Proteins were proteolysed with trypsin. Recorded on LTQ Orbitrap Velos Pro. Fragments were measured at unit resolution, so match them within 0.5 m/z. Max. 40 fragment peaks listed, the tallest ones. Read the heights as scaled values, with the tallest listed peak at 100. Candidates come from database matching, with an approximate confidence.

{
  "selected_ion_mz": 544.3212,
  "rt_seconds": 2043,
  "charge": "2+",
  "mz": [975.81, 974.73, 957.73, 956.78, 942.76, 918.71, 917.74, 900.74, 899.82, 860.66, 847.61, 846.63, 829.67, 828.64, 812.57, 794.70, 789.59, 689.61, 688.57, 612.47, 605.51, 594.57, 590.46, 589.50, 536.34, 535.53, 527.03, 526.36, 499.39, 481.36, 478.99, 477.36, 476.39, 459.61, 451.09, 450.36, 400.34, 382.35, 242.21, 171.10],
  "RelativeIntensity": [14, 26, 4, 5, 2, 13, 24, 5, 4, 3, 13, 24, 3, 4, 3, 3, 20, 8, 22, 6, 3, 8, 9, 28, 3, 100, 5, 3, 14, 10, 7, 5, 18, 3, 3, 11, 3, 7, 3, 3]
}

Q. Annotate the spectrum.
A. y4 at 476.39; y5 +I at 589.50; y6 +V at 688.57; y7 +T at 789.59; y8 +G at 846.63; y9 +A at 917.74; y10 +G at 974.73; b2 +IG at 171.10; b3 +A at 242.21; b5 +GT at 400.34; b6 +V at 499.39; b7 +I at 612.47; b9 +SI at 812.57; y8-H2O at 828.64; y9-H2O^2+ at 450.36; y10-H2O at 956.78; b5-H2O at 382.35; b6-H2O at 481.36; b7-H2O at 594.57; b9-H2O at 794.70; precursor-H2O^2+ at 535.53; y4 isotope at 477.36; y5 isotope at 590.46; y6 isotope at 689.61; y8 isotope at 847.61; y9 isotope at 918.71; y10 isotope at 975.81

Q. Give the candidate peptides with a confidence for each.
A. IGAGTVISIEK
Reliability: 0.99
Close rivals: nothing close

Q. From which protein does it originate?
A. Elongation factor Tu (tuf, Q6MU81, Mycoplasma mycoides), residues 385 to 395.

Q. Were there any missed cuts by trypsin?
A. The peptide contains none.

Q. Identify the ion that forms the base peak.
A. The peak at m/z 535.53 is the ion precursor-H2O^2+, which here means the whole peptide after loss of water.

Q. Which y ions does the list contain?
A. y4, y5, y6, y7, y8, y9 and y10.